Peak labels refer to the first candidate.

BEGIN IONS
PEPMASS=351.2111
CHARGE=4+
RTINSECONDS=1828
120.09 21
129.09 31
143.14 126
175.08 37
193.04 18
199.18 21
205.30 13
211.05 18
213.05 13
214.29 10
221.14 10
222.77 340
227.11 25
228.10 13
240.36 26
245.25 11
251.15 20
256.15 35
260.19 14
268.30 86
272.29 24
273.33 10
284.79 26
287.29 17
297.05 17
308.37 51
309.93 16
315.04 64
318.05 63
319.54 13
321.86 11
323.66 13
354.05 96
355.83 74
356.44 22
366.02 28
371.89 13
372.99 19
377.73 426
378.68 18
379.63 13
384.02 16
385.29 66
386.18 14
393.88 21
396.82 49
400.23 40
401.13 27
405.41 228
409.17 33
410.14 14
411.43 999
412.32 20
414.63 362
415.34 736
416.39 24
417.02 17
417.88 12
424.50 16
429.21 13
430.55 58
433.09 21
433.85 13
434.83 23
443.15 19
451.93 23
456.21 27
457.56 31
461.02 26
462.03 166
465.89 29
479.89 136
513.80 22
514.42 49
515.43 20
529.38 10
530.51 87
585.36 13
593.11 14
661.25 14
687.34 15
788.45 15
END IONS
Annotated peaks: -
Peptide call: unassigned

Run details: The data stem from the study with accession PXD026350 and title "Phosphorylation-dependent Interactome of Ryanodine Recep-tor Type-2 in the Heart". Origin (species): Mus musculus. Sample details: material: heart ventricle lysate. Protease: trypsin. Measured on LTQ Orbitrap Discovery (CID). The fragment scans are low resolution (about ±0.5 m/z).